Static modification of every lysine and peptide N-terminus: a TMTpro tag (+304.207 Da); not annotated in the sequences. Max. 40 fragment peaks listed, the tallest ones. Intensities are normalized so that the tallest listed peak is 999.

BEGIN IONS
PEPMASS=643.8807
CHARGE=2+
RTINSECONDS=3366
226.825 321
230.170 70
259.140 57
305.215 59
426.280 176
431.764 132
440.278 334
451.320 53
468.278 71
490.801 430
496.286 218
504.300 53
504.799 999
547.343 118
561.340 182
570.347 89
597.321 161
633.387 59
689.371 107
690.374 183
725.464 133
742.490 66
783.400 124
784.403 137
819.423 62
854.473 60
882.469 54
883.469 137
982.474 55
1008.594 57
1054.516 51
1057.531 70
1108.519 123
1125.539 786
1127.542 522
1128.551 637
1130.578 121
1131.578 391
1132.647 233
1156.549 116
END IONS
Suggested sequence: RPLAHEIF
Probability: 0.90
Elemental formula: C54[13C]7H96N14[15N]2O14
Calculated mass: 1285.7467 Da
Protein: 5'-nucleotidase (Bd3551, Q6MHJ1)
Precursor neutral mass: 1285.747 Da
Order taken from the database: R1-A4
Ion assignments: 504.799 b6²⁺; 440.278 b5²⁺; 496.286 b6-NH3²⁺; 561.340 b7²⁺; 725.464 b4-NH3; 431.764 b5-NH3²⁺; 742.490 b4; 305.215 tag ion; 1008.594 b6

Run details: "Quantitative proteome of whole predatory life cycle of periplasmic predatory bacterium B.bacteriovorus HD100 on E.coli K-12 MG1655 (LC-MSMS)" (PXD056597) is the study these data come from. Species: Bdellovibrio bacteriovorus HD100. Conditions of this sample: strain: HD100 and K-12 MG1655; material: cell pellet; genotype: wild type; medium: Ca/HEPES buffer. The proteins had been digested by trypsin. MS instrument: Orbitrap Fusion Lumos.